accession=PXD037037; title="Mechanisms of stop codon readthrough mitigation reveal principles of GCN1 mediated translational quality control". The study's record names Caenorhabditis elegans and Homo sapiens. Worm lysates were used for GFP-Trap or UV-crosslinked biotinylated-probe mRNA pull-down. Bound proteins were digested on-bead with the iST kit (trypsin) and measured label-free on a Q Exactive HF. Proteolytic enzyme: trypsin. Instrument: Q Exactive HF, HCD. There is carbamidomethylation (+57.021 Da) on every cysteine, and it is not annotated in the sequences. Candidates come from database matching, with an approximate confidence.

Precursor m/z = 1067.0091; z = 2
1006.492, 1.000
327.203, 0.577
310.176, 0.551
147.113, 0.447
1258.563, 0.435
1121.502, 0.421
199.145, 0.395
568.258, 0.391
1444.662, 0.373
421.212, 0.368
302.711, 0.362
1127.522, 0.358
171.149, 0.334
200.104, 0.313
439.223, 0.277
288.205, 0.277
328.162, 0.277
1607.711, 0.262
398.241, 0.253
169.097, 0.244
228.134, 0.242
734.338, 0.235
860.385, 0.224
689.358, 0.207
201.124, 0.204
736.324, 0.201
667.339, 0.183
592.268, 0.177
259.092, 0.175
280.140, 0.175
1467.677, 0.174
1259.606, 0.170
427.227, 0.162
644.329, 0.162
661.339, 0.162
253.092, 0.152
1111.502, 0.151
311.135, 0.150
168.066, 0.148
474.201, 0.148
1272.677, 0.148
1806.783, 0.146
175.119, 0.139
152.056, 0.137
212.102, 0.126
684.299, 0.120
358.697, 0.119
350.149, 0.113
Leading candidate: VVQAQYWHDPNQVEEYK
Match confidence: confident, 99%
Monoisotopic mass: 2131.9963 Da | Explained intensity: 68% | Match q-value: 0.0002 | Taxon: Caenorhabditis elegans | Observed mass: 2132.004 Da
Assignments: y1 = 147.11, a2 = 171.15, b2 = 199.15, QA internal = 200.10, PN internal = 212.10, VQ internal = 228.13, HD internal = 253.09, EE internal = 259.09, y2 = 310.18, b3 = 327.20, QAQ internal = 328.16, YW internal = 350.15, b4 = 398.24, y3-H2O = 421.21, VQAQ internal = 427.23, y3 = 439.22, y4 = 568.26, y5 = 667.34, b6 = 689.36, y8 = 1006.49, y9 = 1121.50, b9 = 1127.52, y10 = 1258.56, y11 = 1444.66, y12 = 1607.71, y14 = 1806.78